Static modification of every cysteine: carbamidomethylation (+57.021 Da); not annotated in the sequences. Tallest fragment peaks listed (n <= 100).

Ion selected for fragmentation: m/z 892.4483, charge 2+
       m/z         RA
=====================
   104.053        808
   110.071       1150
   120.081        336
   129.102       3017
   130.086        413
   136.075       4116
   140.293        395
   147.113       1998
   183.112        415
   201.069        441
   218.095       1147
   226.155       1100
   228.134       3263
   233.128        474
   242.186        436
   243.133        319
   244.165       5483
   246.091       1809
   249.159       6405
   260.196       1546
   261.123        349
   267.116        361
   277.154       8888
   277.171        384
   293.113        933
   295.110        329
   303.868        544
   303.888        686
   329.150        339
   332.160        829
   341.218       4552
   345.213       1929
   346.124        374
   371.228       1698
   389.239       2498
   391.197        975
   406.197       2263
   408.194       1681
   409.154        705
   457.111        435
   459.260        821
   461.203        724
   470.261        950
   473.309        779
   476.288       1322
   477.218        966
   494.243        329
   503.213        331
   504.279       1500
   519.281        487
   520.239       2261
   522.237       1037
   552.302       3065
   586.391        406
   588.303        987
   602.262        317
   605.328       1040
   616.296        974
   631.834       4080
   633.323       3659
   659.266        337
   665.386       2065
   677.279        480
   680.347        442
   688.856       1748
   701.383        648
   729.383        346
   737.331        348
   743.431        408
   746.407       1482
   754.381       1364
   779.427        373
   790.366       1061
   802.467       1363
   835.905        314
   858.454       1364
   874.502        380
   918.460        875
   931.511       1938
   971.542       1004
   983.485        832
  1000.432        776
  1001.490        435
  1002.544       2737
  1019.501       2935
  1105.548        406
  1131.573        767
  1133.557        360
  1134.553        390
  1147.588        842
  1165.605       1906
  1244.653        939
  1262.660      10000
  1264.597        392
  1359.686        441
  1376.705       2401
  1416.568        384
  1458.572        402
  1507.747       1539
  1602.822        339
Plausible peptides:
* LYMNPYAESELKTPK - 99%
PTMs: none
Elemental formula: C81H126N18O25S
Theoretical neutral mass: 1782.8862 Da
Intensity explained: 58%
Bonds covered: 13 of 14
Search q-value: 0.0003
Protein match: Intermembrane lipid transfer protein VPS13C (VPS13C, Q709C8)
Position in protein: 305-319
Ions assigned: 147.113: y1 +K | 244.165: y2 +P | 345.213: y3 +T | 473.309: y4 +K | 586.391: y5 +L | 802.467: y7 +SE | 931.511: y8 +E | 1002.544: y9 +A | 1165.605: y10 +Y | 1262.660: y11 +P | 631.834: y11(2+) | 1376.705: y12 +N | 688.856: y12(2+) | 1507.747: y13 +M | 754.381: y13(2+) | 835.905: y14(2+) +Y | 277.154: b2 +LY | 408.194: b3 +M | 522.237: b4 +N | 129.102: y1-H2O | 130.086: y1-NH3 | 226.155: y2-H2O | 1147.588: y10-H2O | 1244.653: y11-H2O | 1359.686: y12-NH3 | 680.347: y12-NH3(2+) | 602.262: b5-NH3 | 249.159: a2 | 494.243: a4 | 218.095: int. MN-CO | 233.128: int. PY-CO | 242.186: int. LK | 243.133: int. EL | 246.091: int. MN | 261.123: int. PY | 267.116: int. YM-CO | 295.110: int. YM | 332.160: int. PYA | 346.124: int. ESE | 371.228: int. ELK | 409.154: int. YMN | 461.203: int. PYAE | 677.279: int. PYAESE | 104.053: M immonium | 136.075: Y immonium

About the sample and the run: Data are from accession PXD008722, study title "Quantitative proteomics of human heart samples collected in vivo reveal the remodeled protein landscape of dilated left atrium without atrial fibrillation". The sample material stems from Homo sapiens. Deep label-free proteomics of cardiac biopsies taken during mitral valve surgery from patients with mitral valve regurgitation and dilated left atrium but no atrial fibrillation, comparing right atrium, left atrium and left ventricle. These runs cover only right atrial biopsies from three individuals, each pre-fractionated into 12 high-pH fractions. Sample details: material: right atrium biopsy; clinical group: mitral valve regurgitation; fraction: 8. Protease used: trypsin. Mass spectrometer: Q Exactive. Fragmentation method: HCD.